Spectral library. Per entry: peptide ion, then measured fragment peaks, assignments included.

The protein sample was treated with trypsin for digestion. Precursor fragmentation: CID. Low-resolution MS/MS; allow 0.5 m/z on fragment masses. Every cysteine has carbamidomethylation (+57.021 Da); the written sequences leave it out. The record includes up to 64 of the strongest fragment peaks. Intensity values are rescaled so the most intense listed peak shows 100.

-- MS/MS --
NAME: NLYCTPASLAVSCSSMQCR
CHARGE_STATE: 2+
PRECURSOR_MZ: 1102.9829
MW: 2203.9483
mass         Intensity    label
--------------------------------------
533.2        13           b4-18
661.2        17
681.3        13           y5
705.6        14
768.2        12           y6
774.2        48
893.1        29
893.9        19
894.5        16
928.3        19           y7
989.6        42           y17(2+)
990.3        16
1002.3       16           b9-18
1003.4       12
1015.3       79           y8
1016.2       49           y8 13C
1017.2       29
1031.6       13
1048.5       24
1049.6       31
1050.6       14
1055.1       12
1057.5       18
1058.6       21
1059.5       16
1064.7       16
1065.8       13
1067.0       16
1067.7       21
1068.4       35
1071.5       16
1072.7       18
1073.6       17
1074.5       19
1075.6       17
1076.4       13
1077.0       40
1077.8       22
1079.0       15
1080.4       35
1081.6       25
1082.5       12
1084.5       18
1085.5       100
1086.5       64
1087.3       11
1114.3       32           y9
1115.4       15           y9 13C
1173.3       16
1185.4       35           y10
1186.3       30           y10 13C
1187.4       13
1190.5       20           b11
1191.5       15           b11 13C
1206.4       13
1228.2       25
1229.0       21
1298.5       13           y11
1320.3       12
1385.3       12           y12
1386.4       12           y12 13C
1553.6       42           y14
1554.5       47           y14 13C
1555.5       27
Estimated confidence: 0.99

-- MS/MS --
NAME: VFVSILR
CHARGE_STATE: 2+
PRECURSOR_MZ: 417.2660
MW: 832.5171
mass         Intensity    label
--------------------------------------
120.2        3            imm. F
206.0        2
209.9        2
219.1        43           a2
220.1        10
247.1        58           b2
248.1        9
249.0        4
265.9        2
276.2        15
279.4        2
285.2        3
288.1        4            y2
290.2        2
301.1        3
303.0        2
329.1        4
331.8        5
337.5        2
345.1        2
346.2        12           b3
347.1        5
357.9        2
367.9        2
371.1        3
372.1        3
374.3        2
377.3        2
383.1        2
387.3        2
388.2        2
398.1        2
399.0        11
400.0        13
401.2        10
402.2        2
403.0        2
405.1        2
406.4        3
407.5        2
408.4        17           precursor-18(2+)
409.3        6
411.0        3
433.3        3            b4
461.1        2
462.0        2
473.8        2
478.7        5
488.2        28           y4
489.2        10           y4 13C
496.7        4
497.4        2
517.5        3
519.1        2
528.2        2
546.2        2            b5
548.0        2
551.2        2
587.3        100          y5
588.2        39           y5 13C
589.3        8
659.3        2
702.3        4
734.4        4            y6
Estimated confidence: 0.99

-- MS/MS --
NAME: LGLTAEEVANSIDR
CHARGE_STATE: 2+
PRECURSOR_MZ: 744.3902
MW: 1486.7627
mass         Intensity    label
--------------------------------------
484.3        56
490.2        34           y4
594.2        67
604.2        74           y5
605.2        30           y5 13C
623.4        30
655.9        37
658.2        26           y6-17
659.3        23
669.2        26
672.7        30
675.3        87           y6
676.3        49           y6 13C
678.2        27
681.0        25
697.4        30
699.1        26
705.9        30
707.1        28
708.3        38
709.2        27
711.0        22
714.5        23
715.3        22
718.1        44
719.1        25
723.5        31
726.1        66
726.9        91
727.6        93
729.1        36
732.0        26
733.2        45
735.0        51
735.9        100
736.8        46
759.2        23
770.8        24
774.3        62           y7
775.3        31           y7 13C
782.9        33
784.2        62
785.2        23
795.2        23
813.2        30
816.1        33
816.9        22
825.7        28
826.9        31
834.1        26
835.0        25
884.4        49           b9
885.4        28
887.5        24
888.3        49
891.0        40
903.3        28           y8
904.3        26
912.0        62
941.5        23
944.9        52
1032.4       40           y9
1033.4       33
1104.4       25
Estimated confidence: 0.99

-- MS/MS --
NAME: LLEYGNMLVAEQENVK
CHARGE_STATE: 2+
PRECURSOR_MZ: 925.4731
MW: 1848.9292
mass         Intensity    label
--------------------------------------
489.2        7            y4
600.3        6            y5-17
617.2        23           y5
673.2        7            b6-17
691.2        6
746.3        26           y6
747.4        11           y6 13C
748.3        14           y13(2+)
769.3        8
799.2        5            y7-18
800.1        9
801.5        6
803.0        5
804.2        19           b7-17
805.3        9            b7-17 13C
812.3        24           y14(2+)
813.0        9
817.3        100          y7
818.3        42           y7 13C
819.4        6
821.4        9            b7
822.4        5            b7 13C
852.5        8
855.4        7
868.5        16
871.2        7
881.8        6
890.1        12
898.4        7            y8-18
899.3        12
901.3        9
902.2        7
903.2        12
904.3        8
906.5        7            a8
907.6        20
908.4        14
912.3        7
916.5        36
917.4        21
918.4        6
985.4        31
1012.5       5            y9-17
1016.4       20           b9-17
1017.4       15           b9-17 13C
1029.4       28           y9
1030.4       18           y9 13C
1031.4       10
1033.5       23           b9
1034.5       17           b9 13C
1035.4       5
1084.3       10
1104.5       12           b10
1142.4       9            y10-18
1160.4       7            y10
1183.3       6
1233.5       6            b11
1234.5       9
1238.4       6
1275.7       5
1331.5       11           y12
1332.5       9            y12 13C
1494.5       6            y13
1495.6       7
Estimated confidence: 0.99